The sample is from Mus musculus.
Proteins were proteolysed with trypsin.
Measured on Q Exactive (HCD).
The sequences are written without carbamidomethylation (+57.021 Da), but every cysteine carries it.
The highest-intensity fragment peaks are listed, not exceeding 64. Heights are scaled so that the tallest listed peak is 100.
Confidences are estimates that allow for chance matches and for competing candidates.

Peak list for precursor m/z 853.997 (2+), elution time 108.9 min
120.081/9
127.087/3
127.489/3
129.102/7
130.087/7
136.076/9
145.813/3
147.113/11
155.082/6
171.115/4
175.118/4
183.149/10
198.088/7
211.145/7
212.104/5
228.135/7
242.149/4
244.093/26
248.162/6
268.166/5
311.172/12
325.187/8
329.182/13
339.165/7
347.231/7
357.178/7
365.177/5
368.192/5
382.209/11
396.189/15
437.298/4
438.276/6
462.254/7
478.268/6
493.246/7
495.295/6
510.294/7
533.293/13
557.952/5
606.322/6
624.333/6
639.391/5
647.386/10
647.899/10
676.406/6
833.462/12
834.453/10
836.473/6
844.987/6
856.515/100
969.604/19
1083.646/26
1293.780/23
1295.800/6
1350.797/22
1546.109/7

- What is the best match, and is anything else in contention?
  EGGLGPLNIPLLADVTK
Confidence: 99%

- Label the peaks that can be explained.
  127.087 int. GP-28, 129.102 y1-18, 130.087 y1-17, 147.113 y1, 155.082 int. GP, 171.115 int. GL, 183.149 int. PL-28, 211.145 int. PL, 228.135 int. LN, 244.093 b3, 248.162 y2, 268.166 int. LGP, 325.187 int. PLN, 329.182 a4, 339.165 b4-18, 347.231 y3, 357.178 b4, 382.209 int. GPLN, 396.189 b5-18, 462.254 y4, 493.246 b6-18, 510.294 int. PLLAD, 533.293 y5, 606.322 b7-18, 624.333 b7, 647.386 y12(2+), 833.462 b9-18, 844.987 parent-18(2+), 856.515 y8, 969.604 y9, 1083.646 y10, 1293.780 y12, 1350.797 y13

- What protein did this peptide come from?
  Peroxiredoxin-2 (Prdx2, Q61171), residues 93 to 109.

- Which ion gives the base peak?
  You are looking at y8 at m/z 856.515, which corresponds to the last 8 residues (PLLADVTK), charge 1+.